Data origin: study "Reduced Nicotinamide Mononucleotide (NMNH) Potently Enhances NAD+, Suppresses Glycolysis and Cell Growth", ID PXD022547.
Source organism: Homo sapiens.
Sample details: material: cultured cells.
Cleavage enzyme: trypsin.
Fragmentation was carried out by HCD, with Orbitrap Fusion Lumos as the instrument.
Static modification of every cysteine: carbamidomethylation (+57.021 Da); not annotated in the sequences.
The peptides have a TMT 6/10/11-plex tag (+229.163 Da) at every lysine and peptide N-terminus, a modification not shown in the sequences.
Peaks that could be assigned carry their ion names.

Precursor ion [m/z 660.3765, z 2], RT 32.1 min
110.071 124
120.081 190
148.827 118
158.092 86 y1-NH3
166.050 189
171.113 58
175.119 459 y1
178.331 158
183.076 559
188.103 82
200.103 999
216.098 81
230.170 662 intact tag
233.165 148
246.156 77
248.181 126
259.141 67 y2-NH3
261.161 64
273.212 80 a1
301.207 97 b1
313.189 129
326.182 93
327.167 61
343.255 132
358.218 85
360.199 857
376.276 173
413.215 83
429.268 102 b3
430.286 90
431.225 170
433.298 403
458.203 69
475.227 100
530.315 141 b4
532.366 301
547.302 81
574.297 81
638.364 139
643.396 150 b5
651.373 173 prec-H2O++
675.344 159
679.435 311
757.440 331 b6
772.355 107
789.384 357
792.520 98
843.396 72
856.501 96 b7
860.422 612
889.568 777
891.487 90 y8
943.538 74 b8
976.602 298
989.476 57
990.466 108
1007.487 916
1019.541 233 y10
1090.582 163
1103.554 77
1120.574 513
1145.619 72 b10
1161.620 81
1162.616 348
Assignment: AGATLNVSTTR
P(correct): 99%
Other possibilities: none
Mods: only the fixed ones
Chemical formula: C52[13C]4H99N16[15N]O19
Precursor error: -1.8 ppm
Matched intensity: 21%
Bonds covered: 8 of 10
From protein: Ankyrin repeat domain-containing protein 10 (ANKRD10, Q9NXR5)
Residues: 80-90
Organism: Homo sapiens
Residues the ladder does not order: G2-A3